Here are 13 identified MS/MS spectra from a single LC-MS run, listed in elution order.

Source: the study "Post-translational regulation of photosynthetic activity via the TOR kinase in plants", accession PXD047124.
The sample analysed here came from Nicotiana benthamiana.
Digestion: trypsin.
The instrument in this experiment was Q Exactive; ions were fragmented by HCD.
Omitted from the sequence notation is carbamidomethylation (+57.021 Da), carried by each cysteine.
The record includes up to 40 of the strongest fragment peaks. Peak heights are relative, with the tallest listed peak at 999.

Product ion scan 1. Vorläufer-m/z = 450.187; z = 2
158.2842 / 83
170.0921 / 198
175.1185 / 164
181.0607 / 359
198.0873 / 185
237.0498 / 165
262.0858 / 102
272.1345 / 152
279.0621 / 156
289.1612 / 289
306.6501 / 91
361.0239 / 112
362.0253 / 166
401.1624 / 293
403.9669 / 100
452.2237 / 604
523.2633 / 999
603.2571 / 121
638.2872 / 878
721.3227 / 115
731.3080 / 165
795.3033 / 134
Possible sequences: {"NM(ox)DAYNR": "very strong, 99%"}
Modified residues: oxidation on M2
Chemical formula: C35H54N12O14S
Measured neutral mass: 898.359 Da
Labelled peaks: y1+ +R at 175.1185, y2+ +N at 289.1612, y3+ +Y at 452.2237, y4+ +A at 523.2633, y5+ +D at 638.2872, b2+ +NM(ox) at 262.0858, y2-NH3+ at 272.1345, y6-CH4SO+ at 721.3227, b2-CH4SO+ at 198.0873

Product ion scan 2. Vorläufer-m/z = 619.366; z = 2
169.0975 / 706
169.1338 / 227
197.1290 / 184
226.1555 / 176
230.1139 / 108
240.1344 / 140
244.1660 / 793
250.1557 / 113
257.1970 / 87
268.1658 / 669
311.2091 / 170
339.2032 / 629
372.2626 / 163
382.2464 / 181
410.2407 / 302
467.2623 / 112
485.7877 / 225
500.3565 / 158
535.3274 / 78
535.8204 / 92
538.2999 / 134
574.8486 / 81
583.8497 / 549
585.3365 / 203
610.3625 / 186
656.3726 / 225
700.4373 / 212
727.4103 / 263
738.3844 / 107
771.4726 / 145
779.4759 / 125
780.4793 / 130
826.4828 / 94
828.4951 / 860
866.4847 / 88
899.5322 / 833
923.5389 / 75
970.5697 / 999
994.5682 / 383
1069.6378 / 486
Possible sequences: {"APVAAGAAEKKPK": "very strong, 99%"}
Modified residues: none
Chemical formula: C55H96N16O16
Measured neutral mass: 1236.717 Da
Labelled peaks: y2+ +PK at 244.1660, y3+ +K at 372.2626, y4+ +K at 500.3565, y6+ +AE at 700.4373, y7+ +A at 771.4726, y8+ +G at 828.4951, y9+ +A at 899.5322, y10+ +A at 970.5697, y10++ at 485.7877, y11+ +V at 1069.6378, y11++ at 535.3274, y12++ +P at 583.8497, b2+ +AP at 169.0975, b3+ +V at 268.1658, b4+ +A at 339.2032, b5+ +A at 410.2407, b6+ +G at 467.2623, b7+ +A at 538.2999, b9+ +AE at 738.3844, b11+ +KK at 994.5682, y2-H2O+ at 226.1555, y12-H2O++ at 574.8486, b3-H2O+ at 250.1557, a4+ at 311.2091, a5+ at 382.2464, precursor-H2O++ at 610.3625, internal PV-CO at 169.1338, internal PV at 197.1290, internal KK at 257.1970

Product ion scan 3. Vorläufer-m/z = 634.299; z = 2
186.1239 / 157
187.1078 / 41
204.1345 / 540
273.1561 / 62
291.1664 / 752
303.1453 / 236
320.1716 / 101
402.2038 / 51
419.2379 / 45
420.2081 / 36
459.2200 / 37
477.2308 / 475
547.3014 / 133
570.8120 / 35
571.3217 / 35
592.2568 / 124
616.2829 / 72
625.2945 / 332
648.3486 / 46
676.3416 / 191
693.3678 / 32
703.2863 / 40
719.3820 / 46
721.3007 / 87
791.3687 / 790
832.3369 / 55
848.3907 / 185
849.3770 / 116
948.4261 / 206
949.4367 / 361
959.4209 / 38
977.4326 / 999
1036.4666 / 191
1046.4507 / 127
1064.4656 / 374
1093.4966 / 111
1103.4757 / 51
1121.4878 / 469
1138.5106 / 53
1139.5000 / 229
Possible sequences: {"YRVQEDGESGK": "very strong, 99%"}
Modified residues: none
Chemical formula: C52H82N16O21
Measured neutral mass: 1266.583 Da
Labelled peaks: y2+ +GK at 204.1345, y3+ +S at 291.1664, y4+ +E at 420.2081, y5+ +G at 477.2308, y6+ +D at 592.2568, y7+ +E at 721.3007, y9+ +VQ at 948.4261, b2+ +YR at 320.1716, b3+ +V at 419.2379, b4+ +Q at 547.3014, b5+ +E at 676.3416, b6+ +D at 791.3687, b7+ +G at 848.3907, b8+ +E at 977.4326, b9+ +S at 1064.4656, b10+ +G at 1121.4878, y2-H2O+ at 186.1239, y2-NH3+ at 187.1078, y3-H2O+ at 273.1561, y5-H2O+ at 459.2200, y7-H2O+ at 703.2863, y8-NH3+ at 832.3369, b2-NH3+ at 303.1453, b8-H2O+ at 959.4209, b9-H2O+ at 1046.4507, b10-H2O+ at 1103.4757, a5+ at 648.3486, a8+ at 949.4367, a9+ at 1036.4666, a10+ at 1093.4966, precursor-H2O++ at 625.2945

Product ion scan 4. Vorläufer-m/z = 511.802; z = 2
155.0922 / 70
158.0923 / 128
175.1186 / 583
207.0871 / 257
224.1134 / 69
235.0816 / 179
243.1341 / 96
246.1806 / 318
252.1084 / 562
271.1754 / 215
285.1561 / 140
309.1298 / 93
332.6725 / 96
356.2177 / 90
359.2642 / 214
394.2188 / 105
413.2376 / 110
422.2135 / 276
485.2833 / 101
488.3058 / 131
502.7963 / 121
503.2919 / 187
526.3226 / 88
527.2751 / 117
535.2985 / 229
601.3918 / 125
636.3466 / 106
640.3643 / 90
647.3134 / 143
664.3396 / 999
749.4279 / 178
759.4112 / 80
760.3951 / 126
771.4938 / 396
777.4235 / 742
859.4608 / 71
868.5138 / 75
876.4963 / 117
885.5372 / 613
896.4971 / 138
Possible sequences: {"HNLVAELVK": "very strong, 99%"}
Modified residues: none
Chemical formula: C46H79N13O13
Measured neutral mass: 1021.589 Da
Labelled peaks: y2+ +VK at 246.1806, y3+ +L at 359.2642, y4+ +E at 488.3058, y7+ +LVA at 771.4938, y8+ +N at 885.5372, b2+ +HN at 252.1084, b5+ +LVA at 535.2985, b6+ +E at 664.3396, b6++ at 332.6725, b7+ +L at 777.4235, b8+ +V at 876.4963, y8-NH3+ at 868.5138, b2-NH3+ at 235.0816, b6-NH3+ at 647.3134, b7-H2O+ at 759.4112, b7-NH3+ at 760.3951, b8-NH3+ at 859.4608, a2+ at 224.1134, a6+ at 636.3466, a7+ at 749.4279, precursor-H2O++ at 502.7963, precursor-NH3++ at 503.2919, internal EL at 243.1341, internal LVAE at 413.2376

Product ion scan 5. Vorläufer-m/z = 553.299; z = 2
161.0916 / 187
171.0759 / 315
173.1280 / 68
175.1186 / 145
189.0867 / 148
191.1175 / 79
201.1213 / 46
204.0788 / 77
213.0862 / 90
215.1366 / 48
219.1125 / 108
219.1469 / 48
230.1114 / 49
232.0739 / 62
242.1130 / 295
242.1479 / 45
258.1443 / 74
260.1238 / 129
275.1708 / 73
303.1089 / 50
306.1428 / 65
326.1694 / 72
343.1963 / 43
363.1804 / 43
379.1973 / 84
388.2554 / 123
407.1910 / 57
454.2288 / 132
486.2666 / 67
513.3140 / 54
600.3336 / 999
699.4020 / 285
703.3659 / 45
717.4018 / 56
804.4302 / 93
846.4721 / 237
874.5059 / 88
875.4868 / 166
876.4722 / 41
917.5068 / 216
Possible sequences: {"TSAFVPDLQK": "very strong, 99%"}
Modified residues: none
Chemical formula: C50H80N12O16
Measured neutral mass: 1104.583 Da
Labelled peaks: y2+ +QK at 275.1708, y3+ +L at 388.2554, y5+ +PD at 600.3336, y6+ +V at 699.4020, y7+ +F at 846.4721, y8+ +A at 917.5068, b2+ +TS at 189.0867, b3+ +A at 260.1238, b4+ +F at 407.1910, y2-NH3+ at 258.1443, b2-H2O+ at 171.0759, b3-H2O+ at 242.1130, a2+ at 161.0916, a4+ at 379.1973, internal AF-CO at 191.1175, internal PD at 213.0862, internal AF at 219.1125, internal LQ at 242.1479, internal SAF at 306.1428, internal PDL at 326.1694, internal PDLQ at 454.2288

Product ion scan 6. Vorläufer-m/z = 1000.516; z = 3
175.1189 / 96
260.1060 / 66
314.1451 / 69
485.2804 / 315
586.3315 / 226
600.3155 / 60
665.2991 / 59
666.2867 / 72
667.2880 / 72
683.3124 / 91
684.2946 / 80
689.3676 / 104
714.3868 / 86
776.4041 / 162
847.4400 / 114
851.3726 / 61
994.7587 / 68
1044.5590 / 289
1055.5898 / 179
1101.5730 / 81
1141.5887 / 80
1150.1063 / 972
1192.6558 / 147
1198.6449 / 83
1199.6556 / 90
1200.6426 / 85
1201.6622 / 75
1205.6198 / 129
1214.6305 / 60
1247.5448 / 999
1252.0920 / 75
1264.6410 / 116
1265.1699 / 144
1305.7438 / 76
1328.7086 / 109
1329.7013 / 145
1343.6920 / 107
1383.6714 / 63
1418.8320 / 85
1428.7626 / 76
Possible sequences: {"ANQGTTQPNPEQESVLLHAQQQIALQR": "strong, 90%"}
Modified residues: none
Chemical formula: C126H207N41O44
Measured neutral mass: 2998.526 Da
Labelled peaks: y1+ +R at 175.1189, y9+ at 1055.5898, y10+ +H at 1192.6558, y11+ +L at 1305.7438, y12+ +L at 1418.8320, y18++ at 1044.5590, y19++ +N at 1101.5730, y20++ +P at 1150.1063, y22++ +TQ at 1264.6410, y24++ +GT at 1343.6920, b3+ +ANQ at 314.1451, y20-NH3++ at 1141.5887, y21-NH3++ at 1205.6198, b7-H2O+ at 683.3124, b7-NH3+ at 684.2946

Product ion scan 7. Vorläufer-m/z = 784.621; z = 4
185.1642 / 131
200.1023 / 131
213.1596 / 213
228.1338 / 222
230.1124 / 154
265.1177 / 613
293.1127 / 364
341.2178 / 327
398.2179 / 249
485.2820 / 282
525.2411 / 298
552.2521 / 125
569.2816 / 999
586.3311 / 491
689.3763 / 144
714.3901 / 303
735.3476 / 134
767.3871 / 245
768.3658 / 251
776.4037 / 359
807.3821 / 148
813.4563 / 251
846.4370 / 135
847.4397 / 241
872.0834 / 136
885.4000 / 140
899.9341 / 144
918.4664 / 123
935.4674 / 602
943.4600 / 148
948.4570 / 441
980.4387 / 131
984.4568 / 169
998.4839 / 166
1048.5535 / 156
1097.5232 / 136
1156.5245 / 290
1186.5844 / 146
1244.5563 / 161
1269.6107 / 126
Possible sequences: {"YETQNESEDIKEQLENHISISSVDEAK": "strong, 90%"}
Modified residues: none
Chemical formula: C131H207N35O54
Measured neutral mass: 3134.455 Da
Labelled peaks: y7+ at 735.3476, y9+ +SI at 935.4674, y10+ +I at 1048.5535, y16++ at 899.9341, y23+++ at 872.0834, y25+++ +TQ at 948.4570, b2+ +YE at 293.1127, b21++ at 1244.5563, a2+ at 265.1177

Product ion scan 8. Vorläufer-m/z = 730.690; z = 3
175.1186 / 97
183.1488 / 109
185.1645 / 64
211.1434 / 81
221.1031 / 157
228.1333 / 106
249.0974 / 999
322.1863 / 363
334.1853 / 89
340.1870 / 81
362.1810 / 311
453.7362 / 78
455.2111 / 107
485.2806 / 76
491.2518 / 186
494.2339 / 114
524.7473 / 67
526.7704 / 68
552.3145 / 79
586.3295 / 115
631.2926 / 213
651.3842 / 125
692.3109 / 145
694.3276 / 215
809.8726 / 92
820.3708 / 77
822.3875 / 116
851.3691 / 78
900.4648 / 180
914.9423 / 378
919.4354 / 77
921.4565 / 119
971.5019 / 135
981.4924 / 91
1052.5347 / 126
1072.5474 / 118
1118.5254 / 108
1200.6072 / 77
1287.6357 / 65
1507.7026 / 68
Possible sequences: {"(pyro)-QHIPLEDSSGATAGLVHGDFR": "very strong, 99%"}
Modified residues: cyclisation to pyroglutamate on the N-terminus
Chemical formula: C95H144N28O32
Measured neutral mass: 2189.048 Da
Labelled peaks: y1+ +R at 175.1186, y2+ +F at 322.1863, y4+ +GD at 494.2339, y5+ +H at 631.2926, y8+ +GLV at 900.4648, y9+ +A at 971.5019, y10+ +T at 1072.5474, y12+ +GA at 1200.6072, y13+ +S at 1287.6357, y16++ +EDS at 809.8726, y18++ +PL at 914.9423, b2+ +(pyro)-QH at 249.0974, b3+ +I at 362.1810, a2+ at 221.1031, a3+ at 334.1853, internal IP-CO at 183.1488, internal IP at 211.1434, internal PLE at 340.1870, internal PLED at 455.2111

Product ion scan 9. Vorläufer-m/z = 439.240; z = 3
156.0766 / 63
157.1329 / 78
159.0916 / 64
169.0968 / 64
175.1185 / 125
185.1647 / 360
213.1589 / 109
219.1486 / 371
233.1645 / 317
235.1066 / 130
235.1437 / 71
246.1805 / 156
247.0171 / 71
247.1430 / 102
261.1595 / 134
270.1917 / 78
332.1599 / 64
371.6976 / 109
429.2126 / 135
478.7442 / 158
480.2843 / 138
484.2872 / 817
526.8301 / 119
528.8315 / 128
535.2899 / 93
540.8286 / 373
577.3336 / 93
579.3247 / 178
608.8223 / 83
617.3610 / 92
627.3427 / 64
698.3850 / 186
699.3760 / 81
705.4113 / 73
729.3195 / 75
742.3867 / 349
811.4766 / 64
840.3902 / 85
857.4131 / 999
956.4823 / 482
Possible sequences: {"VFLVDYFREK": "very strong, 99%"}
Modified residues: none
Chemical formula: C64H94N14O16
Measured neutral mass: 1314.698 Da
Labelled peaks: y4+ at 579.3247, y5+ +Y at 742.3867, y5++ at 371.6976, y6+ +D at 857.4131, y6++ at 429.2126, y7+ +V at 956.4823, y7++ at 478.7442, y8++ +L at 535.2899, y9++ +F at 608.8223, b2+ +VF at 247.1430, y6-NH3+ at 840.3902, a2+ at 219.1486, internal LV-CO at 185.1647, internal LV at 213.1589, internal FL-CO at 233.1645, internal FL at 261.1595

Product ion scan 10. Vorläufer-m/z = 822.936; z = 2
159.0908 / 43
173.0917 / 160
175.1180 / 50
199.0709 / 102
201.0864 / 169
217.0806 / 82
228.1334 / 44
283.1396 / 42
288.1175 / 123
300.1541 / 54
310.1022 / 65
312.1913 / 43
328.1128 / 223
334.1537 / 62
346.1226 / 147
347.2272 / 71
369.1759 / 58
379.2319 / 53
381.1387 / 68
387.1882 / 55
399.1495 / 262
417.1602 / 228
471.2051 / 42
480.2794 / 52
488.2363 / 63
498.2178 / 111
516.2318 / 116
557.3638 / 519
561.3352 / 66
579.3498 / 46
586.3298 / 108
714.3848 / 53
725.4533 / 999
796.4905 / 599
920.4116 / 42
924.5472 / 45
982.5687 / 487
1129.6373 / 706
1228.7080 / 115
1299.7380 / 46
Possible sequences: {"ESEAVFWAPAPLTVK": "very strong, 99%"}
Modified residues: none
Chemical formula: C78H117N17O22
Measured neutral mass: 1643.857 Da
Labelled peaks: y3+ +TVK at 347.2272, y5+ +PL at 557.3638, y7+ +PA at 725.4533, y8+ +A at 796.4905, y9+ +W at 982.5687, y10+ +F at 1129.6373, y11+ +V at 1228.7080, y12+ +A at 1299.7380, b2+ +ES at 217.0806, b3+ +E at 346.1226, b4+ +A at 417.1602, b5+ +V at 516.2318, b8+ +FWA at 920.4116, b2-H2O+ at 199.0709, b3-H2O+ at 328.1128, b4-H2O+ at 399.1495, b5-H2O+ at 498.2178, a5+ at 488.2363, internal EA-CO at 173.0917, internal EA at 201.0864, internal SEA at 288.1175, internal EAV at 300.1541, internal PLT at 312.1913, internal FW at 334.1537, internal PAPL at 379.2319, internal SEAV at 387.1882, internal PAPLT at 480.2794, internal PAPLTV at 579.3498, Imm-W at 159.0908

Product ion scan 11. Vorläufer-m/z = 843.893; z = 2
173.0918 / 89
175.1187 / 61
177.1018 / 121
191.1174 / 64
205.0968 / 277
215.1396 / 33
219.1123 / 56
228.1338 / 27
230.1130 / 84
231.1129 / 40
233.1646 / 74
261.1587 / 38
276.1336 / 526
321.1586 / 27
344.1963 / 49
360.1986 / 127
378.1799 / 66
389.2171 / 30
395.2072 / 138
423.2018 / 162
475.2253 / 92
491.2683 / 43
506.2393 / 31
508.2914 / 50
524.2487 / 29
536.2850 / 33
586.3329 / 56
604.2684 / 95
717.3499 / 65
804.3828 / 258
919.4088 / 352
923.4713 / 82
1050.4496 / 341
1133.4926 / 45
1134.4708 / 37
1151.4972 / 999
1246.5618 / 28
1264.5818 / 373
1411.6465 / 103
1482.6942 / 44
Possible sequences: {"GFAFITMDSLEDANR": "very strong, 99%"}
Modified residues: none
Chemical formula: C73H111N19O25S
Measured neutral mass: 1685.771 Da
Labelled peaks: y1+ +R at 175.1187, y3+ +AN at 360.1986, y4+ +D at 475.2253, y5+ +E at 604.2684, y6+ +L at 717.3499, y7+ +S at 804.3828, y8+ +D at 919.4088, y9+ +M at 1050.4496, y10+ +T at 1151.4972, y11+ +I at 1264.5818, y12+ +F at 1411.6465, y13+ +A at 1482.6942, b2+ +GF at 205.0968, b3+ +A at 276.1336, b4+ +F at 423.2018, b5+ +I at 536.2850, y10-H2O+ at 1133.4926, y10-NH3+ at 1134.4708, y11-H2O+ at 1246.5618, a2+ at 177.1018, a4+ at 395.2072, a5+ at 508.2914, internal FA-CO at 191.1174, internal IT at 215.1396, internal FA at 219.1123, internal FI-CO at 233.1646, internal FI at 261.1587

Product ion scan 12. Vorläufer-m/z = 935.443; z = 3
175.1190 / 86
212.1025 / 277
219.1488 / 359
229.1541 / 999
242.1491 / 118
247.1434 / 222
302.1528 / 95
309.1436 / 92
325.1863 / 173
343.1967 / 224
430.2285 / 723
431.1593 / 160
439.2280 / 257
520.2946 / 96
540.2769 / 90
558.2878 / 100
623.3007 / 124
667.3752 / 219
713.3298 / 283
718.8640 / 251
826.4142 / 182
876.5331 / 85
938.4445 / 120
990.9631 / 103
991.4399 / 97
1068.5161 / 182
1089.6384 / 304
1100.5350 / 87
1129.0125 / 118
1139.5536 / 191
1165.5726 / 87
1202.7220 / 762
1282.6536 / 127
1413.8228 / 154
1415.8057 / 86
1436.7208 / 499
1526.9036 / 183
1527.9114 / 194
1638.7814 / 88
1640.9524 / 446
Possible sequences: {"FVMGLFENPMSDPSLANQLGSQEHR": "strong, 90%"}
Modified residues: none
Chemical formula: C121H186N34O39S2
Measured neutral mass: 2803.307 Da
Labelled peaks: y1+ +R at 175.1190, y6+ at 713.3298, y7+ +L at 826.4142, y9+ +NQ at 1068.5161, y10+ +A at 1139.5536, y13+ +PSL at 1436.7208, y13++ at 718.8640, y15+ +SD at 1638.7814, y18++ +NPM at 990.9631, y20++ +FE at 1129.0125, b2+ +FV at 247.1434, b8+ at 938.4445, a2+ at 219.1488, internal MGL at 302.1528, internal PMSD at 431.1593

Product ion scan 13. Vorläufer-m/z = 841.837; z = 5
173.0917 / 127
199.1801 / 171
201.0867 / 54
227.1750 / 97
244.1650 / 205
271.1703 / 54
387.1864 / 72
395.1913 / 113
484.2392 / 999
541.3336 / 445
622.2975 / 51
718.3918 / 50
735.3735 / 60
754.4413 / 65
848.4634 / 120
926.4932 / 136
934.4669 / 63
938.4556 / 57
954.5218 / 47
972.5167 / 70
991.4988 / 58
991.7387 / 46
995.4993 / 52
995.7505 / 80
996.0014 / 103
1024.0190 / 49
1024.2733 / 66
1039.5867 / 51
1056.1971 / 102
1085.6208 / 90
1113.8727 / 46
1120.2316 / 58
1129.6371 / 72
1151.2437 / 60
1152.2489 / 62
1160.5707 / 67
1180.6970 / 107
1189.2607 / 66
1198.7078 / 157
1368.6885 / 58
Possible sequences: {"ILENAGHLPLAYITATAHGLNDTAEHLAEELGDNVPSLPK": "strong, 90%"}
Modified residues: none
Chemical formula: C186H294N50O61
Measured neutral mass: 4204.149 Da
Labelled peaks: y2+ +PK at 244.1650, y5+ +PSL at 541.3336, y5++ at 271.1703, y7+ +NV at 754.4413, y9+ +GD at 926.4932, y10+ +L at 1039.5867, y13+ +AEE at 1368.6885, b2+ +IL at 227.1750, b7+ at 735.3735, b8+ +L at 848.4634, b11+ +PLA at 1129.6371, b19++ at 972.5167, b30+++ at 1056.1971, b33+++ +LGD at 1151.2437, b34+++ +N at 1189.2607, a2+ at 199.1801, internal TA at 173.0917, internal AE at 201.0867